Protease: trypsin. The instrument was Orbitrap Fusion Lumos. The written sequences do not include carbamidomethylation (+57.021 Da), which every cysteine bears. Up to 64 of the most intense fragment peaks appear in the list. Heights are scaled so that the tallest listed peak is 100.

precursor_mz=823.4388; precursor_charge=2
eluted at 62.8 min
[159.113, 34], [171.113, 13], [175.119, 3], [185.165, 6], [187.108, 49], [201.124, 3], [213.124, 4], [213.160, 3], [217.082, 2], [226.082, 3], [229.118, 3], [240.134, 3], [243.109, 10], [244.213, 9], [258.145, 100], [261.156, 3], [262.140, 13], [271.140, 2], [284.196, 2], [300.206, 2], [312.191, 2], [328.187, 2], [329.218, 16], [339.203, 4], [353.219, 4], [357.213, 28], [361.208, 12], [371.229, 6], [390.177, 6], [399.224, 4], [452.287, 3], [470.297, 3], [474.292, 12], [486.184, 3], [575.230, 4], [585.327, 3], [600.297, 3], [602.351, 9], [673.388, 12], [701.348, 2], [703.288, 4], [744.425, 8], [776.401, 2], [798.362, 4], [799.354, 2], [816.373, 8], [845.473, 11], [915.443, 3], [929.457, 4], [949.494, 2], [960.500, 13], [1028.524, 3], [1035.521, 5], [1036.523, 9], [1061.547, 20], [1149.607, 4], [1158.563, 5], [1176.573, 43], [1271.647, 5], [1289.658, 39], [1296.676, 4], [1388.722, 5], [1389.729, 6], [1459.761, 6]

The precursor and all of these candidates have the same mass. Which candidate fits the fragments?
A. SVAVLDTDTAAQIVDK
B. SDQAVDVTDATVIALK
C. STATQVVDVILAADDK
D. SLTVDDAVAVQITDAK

A

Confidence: 99%
Peaks accounted for: 159.113: a2 | 171.113: internal VA | 185.165: internal VL-CO | 187.108: b2 | 201.124: internal LD-CO | 213.160: internal VL | 217.082: internal DT | 229.118: internal LD | 240.134: b3-H2O | 258.145: b3 | 262.140: y2 | 271.140: internal AAQ | 284.196: internal AVL | 328.187: internal VLD | 329.218: a4 | 339.203: b4-H2O | 357.213: b4 | 361.208: y3 | 399.224: internal AVLD | 452.287: b5-H2O | 470.297: b5 | 474.292: y4 | 585.327: b6 | 602.351: y5 | 673.388: y6 | 744.425: y7 | 845.473: y8 | 960.500: y9 | 1061.547: y10 | 1158.563: y11-H2O | 1176.573: y11 | 1271.647: y12-H2O | 1289.658: y12 | 1388.722: y13 | 1389.729: y13 M+1 | 1459.761: y14